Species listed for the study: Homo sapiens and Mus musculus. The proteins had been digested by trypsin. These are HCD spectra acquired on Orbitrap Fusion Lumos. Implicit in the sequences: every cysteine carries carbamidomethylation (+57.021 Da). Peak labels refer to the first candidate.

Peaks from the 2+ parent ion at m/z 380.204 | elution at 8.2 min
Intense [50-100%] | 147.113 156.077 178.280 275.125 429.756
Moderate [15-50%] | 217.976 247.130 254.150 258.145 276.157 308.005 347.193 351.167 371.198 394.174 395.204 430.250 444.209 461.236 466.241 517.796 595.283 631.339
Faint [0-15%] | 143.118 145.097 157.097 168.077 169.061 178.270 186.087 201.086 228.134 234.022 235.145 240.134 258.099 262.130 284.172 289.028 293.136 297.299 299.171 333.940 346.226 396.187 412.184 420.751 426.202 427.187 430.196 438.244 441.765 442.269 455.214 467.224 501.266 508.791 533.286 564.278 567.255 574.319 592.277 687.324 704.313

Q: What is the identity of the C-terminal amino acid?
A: Lysine [K].

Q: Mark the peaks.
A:
147.113 y1 +K
276.157 y2 +E
347.193 y3 +A
461.236 y4 +N
574.319 y5 +L
631.339 y6 +G
186.087 b2 +QG
299.171 b3 +L
258.145 y2-H2O
444.209 y4-NH3
168.077 b2-H2O
169.061 b2-NH3
395.204 b4-H2O
396.187 b4-NH3
466.241 b5-H2O
467.224 b5-NH3
595.283 b6-H2O
371.198 p-H2O^2+

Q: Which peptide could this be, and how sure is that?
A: QGLNAEK - 99%

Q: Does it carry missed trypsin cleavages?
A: No, none.

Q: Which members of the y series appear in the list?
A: y1, y2, y3, y4, y5 and y6.

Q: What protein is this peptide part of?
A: Protein WWC2 (WWC2, Q6AWC2, Homo sapiens), residues 1138 to 1144.